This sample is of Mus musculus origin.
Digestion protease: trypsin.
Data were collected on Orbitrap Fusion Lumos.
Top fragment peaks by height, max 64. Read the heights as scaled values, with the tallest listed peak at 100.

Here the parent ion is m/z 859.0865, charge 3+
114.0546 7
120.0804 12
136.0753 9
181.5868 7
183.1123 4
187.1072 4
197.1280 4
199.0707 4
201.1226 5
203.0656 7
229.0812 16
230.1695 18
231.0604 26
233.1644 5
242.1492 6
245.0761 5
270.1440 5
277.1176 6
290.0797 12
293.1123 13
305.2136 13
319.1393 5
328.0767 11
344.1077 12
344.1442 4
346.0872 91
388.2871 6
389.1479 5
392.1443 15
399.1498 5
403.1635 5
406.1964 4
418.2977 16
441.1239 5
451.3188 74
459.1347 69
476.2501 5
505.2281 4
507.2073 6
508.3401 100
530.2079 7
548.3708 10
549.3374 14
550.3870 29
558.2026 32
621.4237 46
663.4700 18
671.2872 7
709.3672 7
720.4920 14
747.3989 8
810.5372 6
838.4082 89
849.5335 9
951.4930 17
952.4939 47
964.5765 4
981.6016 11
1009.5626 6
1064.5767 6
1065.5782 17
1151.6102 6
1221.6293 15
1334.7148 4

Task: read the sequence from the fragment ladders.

Given a precursor m/z of 859.0865 and a charge of 3+, the neutral mass equals 2574.238 Da.

Take water plus a proton (19.018) as the start and read the y series from the C-terminus:
y1 451.3188: +432.3010 = K(+304.21)
y2 508.3401: +57.0213 = G
y3 621.4237: +113.0836 = L/I
y4 720.4920: +99.0683 = V
y5 849.5335: +129.0415 = E
y6 1009.5626: +160.0291 = C(+57.02)
Between the last y ion and the whole peptide (MH+): 1565.68 = an open gap

Take a proton (1.007) as the start and read the b series from the N-terminus:
b1 114.0546: +113.0473 = A with the terminal +42.01
b2 229.0812: +115.0266 = D
b3 344.1077: +115.0265 = D
b4 459.1347: +115.0270 = D
b5 558.2026: +99.0679 = V
b6 671.2872: +113.0846 = L/I

From b 671.2872, y 1009.5626 and the neutral mass: 895.40 = an open gap

So far the sequence reads [+42.0106]-ADDDVL{895.40}C[+57.0215]EVLGK[+304.2071], with masses in place of the unread parts. Read L as L or I.

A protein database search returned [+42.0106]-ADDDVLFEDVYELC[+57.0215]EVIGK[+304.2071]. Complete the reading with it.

FEDVYEL accounts for the 895.40 gap (calc. 895.396).
Calculated mass 2574.237 Da; observed 2574.238 Da.

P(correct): 99%
Peak assignments: 451.3188 (y_1), 508.3401 (y_2), 621.4237 (y_3), 720.4920 (y_4), 849.5335 (y_5), 1009.5626 (y_6), 114.0546 (b_1), 229.0812 (b_2), 344.1077 (b_3), 459.1347 (b_4), 558.2026 (b_5), 671.2872 (b_6), 441.1239 (b_4-H2O), 530.2079 (a_5), 344.1442 (int(EDV)), 346.0872 (int(DDD)), 389.1479 (int(C[+57.0215]EV)), 392.1443 (int(FED)), 403.1635 (int(ELC[+57.0215])), 406.1964 (int(YEL)), 505.2281 (int(LFED)), 507.2073 (int(EDVY)), 120.0804 (immonium F), 136.0753 (immonium Y), 305.2136 (whole tag)
Another precursor seems to contribute: [+304.2071]-IMC[+57.0215]EILSSLQIGNFLVK[+304.2071]/3 at m/z 858.49, with 549.3374 (b_2), 550.3870 (y_2), 663.4700 (y_3), 709.3672 (b_3), 810.5372 (y_4), 838.4082 (b_4), 951.4930 (b_5), 981.6016 (y_6), 1064.5767 (b_6), 1151.6102 (b_7)